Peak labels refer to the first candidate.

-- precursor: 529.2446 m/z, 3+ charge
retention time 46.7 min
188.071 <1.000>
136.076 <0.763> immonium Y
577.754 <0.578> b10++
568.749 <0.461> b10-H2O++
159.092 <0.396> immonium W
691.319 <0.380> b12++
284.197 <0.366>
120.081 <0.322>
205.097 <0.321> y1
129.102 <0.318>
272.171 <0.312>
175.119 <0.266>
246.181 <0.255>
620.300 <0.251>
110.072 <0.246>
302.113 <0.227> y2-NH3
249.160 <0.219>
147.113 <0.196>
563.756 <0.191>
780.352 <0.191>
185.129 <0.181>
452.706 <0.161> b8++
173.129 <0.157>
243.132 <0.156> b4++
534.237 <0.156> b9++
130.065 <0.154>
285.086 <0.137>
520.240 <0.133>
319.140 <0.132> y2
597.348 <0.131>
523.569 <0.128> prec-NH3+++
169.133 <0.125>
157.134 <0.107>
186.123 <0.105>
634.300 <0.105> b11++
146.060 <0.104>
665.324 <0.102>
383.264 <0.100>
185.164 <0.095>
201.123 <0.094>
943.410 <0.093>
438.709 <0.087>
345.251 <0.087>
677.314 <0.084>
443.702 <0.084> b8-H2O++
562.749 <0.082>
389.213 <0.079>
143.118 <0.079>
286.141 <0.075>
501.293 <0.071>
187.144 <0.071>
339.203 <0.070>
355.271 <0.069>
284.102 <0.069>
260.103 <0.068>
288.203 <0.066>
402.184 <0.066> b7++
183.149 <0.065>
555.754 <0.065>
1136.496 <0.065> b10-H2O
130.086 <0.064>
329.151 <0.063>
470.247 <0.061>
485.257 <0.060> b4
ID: RRGDSAC[Carbamidomethyl]TYSINW
Probability correct: 99%
Runners-up: n/a
Formula: C66H100N22O22S; Calculated monoisotopic mass: 1584.7103 Da; Precursor error: +1.0 ppm; Explained intensity: 37%; Bonds covered: 7 of 12; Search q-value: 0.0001; Protein's organism: Myxococcus xanthus; Observed mass: 1584.712 Da; Order taken from the database: R1-D4, S5-C7

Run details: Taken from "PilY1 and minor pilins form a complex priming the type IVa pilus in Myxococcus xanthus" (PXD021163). The sample is from Myxococcus xanthus DK 1622. The study asks how PilY1 and four minor pilins contribute to type IVa pilus extension in Myxococcus xanthus. Label-free proteomics was used on whole-cell extracts of cells grown on CTT agar and on pull-downs of tagged PilY1.3 or PilW3 against tagged GFP controls, to find interaction partners within the pilus machine. Sample conditions: strain: DK1622 derivative. Protease: trypsin. Data acquired on Q Exactive.